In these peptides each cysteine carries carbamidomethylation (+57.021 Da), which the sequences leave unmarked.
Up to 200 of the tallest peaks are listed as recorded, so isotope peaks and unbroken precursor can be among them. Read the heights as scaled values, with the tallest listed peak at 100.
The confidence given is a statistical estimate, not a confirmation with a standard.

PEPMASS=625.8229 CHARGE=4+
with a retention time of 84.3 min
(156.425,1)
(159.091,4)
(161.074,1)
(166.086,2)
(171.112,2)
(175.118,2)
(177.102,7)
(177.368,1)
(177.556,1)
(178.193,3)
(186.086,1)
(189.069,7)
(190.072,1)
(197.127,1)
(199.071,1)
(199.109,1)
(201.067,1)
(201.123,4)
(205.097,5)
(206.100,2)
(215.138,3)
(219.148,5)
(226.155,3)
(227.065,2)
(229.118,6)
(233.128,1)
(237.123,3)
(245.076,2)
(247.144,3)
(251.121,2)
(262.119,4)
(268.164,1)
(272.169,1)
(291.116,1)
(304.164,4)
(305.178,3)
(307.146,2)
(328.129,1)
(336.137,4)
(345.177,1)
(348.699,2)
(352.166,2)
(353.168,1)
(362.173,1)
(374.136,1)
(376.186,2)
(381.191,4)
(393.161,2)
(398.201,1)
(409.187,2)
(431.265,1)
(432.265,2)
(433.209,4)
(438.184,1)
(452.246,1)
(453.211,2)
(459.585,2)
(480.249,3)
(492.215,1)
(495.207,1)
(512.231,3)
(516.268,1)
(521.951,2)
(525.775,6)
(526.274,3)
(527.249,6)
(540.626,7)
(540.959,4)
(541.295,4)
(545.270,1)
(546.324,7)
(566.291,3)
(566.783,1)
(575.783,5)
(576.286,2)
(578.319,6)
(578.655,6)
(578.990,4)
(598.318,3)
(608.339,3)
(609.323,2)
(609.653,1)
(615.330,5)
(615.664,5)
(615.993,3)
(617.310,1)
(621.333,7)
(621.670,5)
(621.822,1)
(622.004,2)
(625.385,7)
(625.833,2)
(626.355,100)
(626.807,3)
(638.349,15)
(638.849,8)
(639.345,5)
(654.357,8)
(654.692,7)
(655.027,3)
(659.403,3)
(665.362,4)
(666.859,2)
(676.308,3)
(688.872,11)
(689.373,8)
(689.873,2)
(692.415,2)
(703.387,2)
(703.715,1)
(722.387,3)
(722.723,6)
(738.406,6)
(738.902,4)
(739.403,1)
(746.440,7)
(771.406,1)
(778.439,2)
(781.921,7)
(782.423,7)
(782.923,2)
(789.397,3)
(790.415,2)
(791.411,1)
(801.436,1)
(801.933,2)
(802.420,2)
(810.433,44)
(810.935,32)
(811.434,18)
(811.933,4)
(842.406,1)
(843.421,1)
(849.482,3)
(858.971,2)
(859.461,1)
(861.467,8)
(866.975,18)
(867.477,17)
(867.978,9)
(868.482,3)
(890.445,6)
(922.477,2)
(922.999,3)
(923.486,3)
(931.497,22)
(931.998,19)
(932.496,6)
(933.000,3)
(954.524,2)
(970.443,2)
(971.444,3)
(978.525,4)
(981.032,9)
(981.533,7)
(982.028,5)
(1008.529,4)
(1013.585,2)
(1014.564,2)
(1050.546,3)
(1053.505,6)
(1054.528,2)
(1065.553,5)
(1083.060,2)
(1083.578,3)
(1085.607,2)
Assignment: MGFGFVEIGSVTPKPQEGNPRPR (confidence 0.99)
Error: -2.7 ppm | Backbone bonds with an ion: 16 of 22 | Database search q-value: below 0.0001 | Protein match: Dihydroorotate dehydrogenase (quinone), mitochondrial (DHODH, Q02127)
Ion assignments: 810.433 [y15++], 810.935 [y15++ isotope], 931.497 [y17++], 931.998 [y17++ isotope], 811.434 [y15++ 2nd isotope], 866.975 [y16++], 867.477 [y16++ isotope], 638.349 [y11++], 688.872 [y12++], 981.032 [y18++], 867.978 [y16++ 2nd isotope], 638.849 [y11++ isotope], 689.373 [y12++ isotope], 654.357 [y18+++], 540.626 [y15+++], 177.102 [int GF-CO], 981.533 [y18++ isotope], 189.069 [b2], 654.692 [y18+++ isotope], 781.921 [y14++], 782.423 [y14++ isotope], 621.333 [y17+++], 578.319 [y16+++], 738.406 [y13++], 932.496 [y17++ 2nd isotope], 525.775 [y9++], 578.655 [y16+++ isotope], 229.118 [int VE], 722.723 [y20+++ isotope], 205.097 [int GF], 639.345 [y11++ 2nd isotope], 621.670 [y17+++ isotope], 219.148 [int FV-CO], 982.028 [y18++ 2nd isotope], 540.959 [y15+++ isotope], 336.137 [b3], 738.902 [y13++ isotope], 304.164 [int GFV], 201.123 [int VT], 811.933 [y15++ 3rd isotope], 541.295 [y15+++ 2nd isotope], 578.990 [y16+++ 2nd isotope], 433.209 [int GFVE], 262.119 [int GFG], 933.000 [y17++ 3rd isotope], 655.027 [y18+++ 2nd isotope], 526.274 [y9++ isotope], 247.144 [int FV], 868.482 [y16++ 3rd isotope], 1050.546 [y9], 722.387 [y20+++], 226.155 [int PK], 622.004 [y17+++ 2nd isotope], 782.923 [y14++ 2nd isotope], 348.699 [y6++], 352.166 [int FGF], 801.933 [y15-H2O++ isotope], 689.873 [y12++ 2nd isotope], 409.187 [int GFGF], 459.585 [y12+++], 171.112 [int IG], 175.118 [y1], 393.161 [b4], 790.415 [y22+++], 206.100 [int GF isotope], 376.186 [int FVE], 199.109 [int TP], 739.403 [y13++ 2nd isotope], 801.436 [y15-H2O++], 161.074 [a2], 771.406 [y21+++], 190.072 [b2 isotope], 272.169 [y2], 345.177 [int GSVT], 353.168 [int FGF isotope]

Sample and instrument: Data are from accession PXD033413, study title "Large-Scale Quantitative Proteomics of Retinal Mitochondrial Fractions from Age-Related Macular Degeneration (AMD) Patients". Sample species: Homo sapiens. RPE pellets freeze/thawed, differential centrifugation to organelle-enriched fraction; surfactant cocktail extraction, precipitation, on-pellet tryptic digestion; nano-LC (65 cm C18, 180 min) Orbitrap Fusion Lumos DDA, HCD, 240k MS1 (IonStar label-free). Sample conditions: material: retinal pigment epithelium, organelle-enriched fraction; clinical group: early AMD (Minnesota Grading System stage 2). The peptides result from digestion with trypsin. MS used: Orbitrap Fusion Lumos.